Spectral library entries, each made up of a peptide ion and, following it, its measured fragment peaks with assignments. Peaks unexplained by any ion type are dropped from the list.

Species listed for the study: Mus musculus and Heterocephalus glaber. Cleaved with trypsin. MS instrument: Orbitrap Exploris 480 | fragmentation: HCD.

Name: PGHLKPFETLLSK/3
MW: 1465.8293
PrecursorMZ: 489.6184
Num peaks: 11
110.071 543 Imm-H
120.081 805 Imm-F
129.102 999 y1-H2O
147.113 533 y1
234.145 665 y2
292.140 642 b3
405.226 426 b4
467.765 364 y8^2+
504.271 316 b9^2+
837.473 371 y7
934.527 610 y8
Conf.: 0.99

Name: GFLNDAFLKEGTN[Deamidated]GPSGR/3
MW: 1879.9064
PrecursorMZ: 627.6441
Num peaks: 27
120.081 797 Imm-F
177.102 973 a2
205.097 404 b2
230.078 185 internal ND
242.187 110 internal LK
301.115 494 internal NDA
334.139 141 internal DAF
343.162 135 internal LND
416.227 146 y4
448.183 181 internal NDAF
473.247 999 y5
502.243 327 y10^2+
558.787 190 y11^2+
588.276 269 y6
632.319 165 y12^2+
667.841 216 y13^2+
689.329 118 y7
725.353 201 y14^2+
746.342 639 y8
773.866 162 y15-NH3^2+
782.375 392 y15^2+
838.919 175 y16^2+
839.415 227 y16^2+ isotope
857.384 127 y9-H2O
875.387 773 y9
1003.485 573 y10
1116.571 284 y11
Conf.: 0.99

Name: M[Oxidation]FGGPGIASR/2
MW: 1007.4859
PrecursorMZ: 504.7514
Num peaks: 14
120.081 178 Imm-F
175.119 295 y1
245.128 335 y2-NH3
262.154 62 y2
267.117 441 a2
295.111 181 b2
333.188 178 y3
352.134 127 b3
446.275 104 y4
472.751 142 precursor-CH4SO^2+
600.349 360 y6
657.368 386 y7
714.389 999 y8
861.456 300 y9
Conf.: 0.99

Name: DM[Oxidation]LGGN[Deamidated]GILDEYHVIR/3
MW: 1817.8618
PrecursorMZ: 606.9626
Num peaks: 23
115.051 70 internal GG
136.076 67 Imm-Y
175.120 187 y1
199.072 95 b2-CH4SO
230.078 101 internal GGN[Deamidated]
263.070 847 b2
287.099 264 internal GGN[Deamidated]G
288.203 161 y2
343.162 99 internal LGGN[Deamidated]
376.155 57 b3
387.270 195 y3
522.777 203 y8^2+
524.333 303 y4
585.630 61 precursor-CH4SO^3+
598.247 57 b7-CH4SO
687.396 295 y5
711.328 116 b8-CH4SO
722.372 123 y13^2+
778.910 75 y14^2+
816.438 352 y6
931.463 854 y7
1044.549 999 y8
1214.641 76 y10
Conf.: 0.95

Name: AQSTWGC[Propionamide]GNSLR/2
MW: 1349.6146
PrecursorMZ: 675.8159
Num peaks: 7
175.119 189 y1
183.077 269 b2-NH3
200.103 411 b2
546.303 173 y5
720.342 348 y6
777.370 999 y7
963.448 724 y8
Conf.: 0.90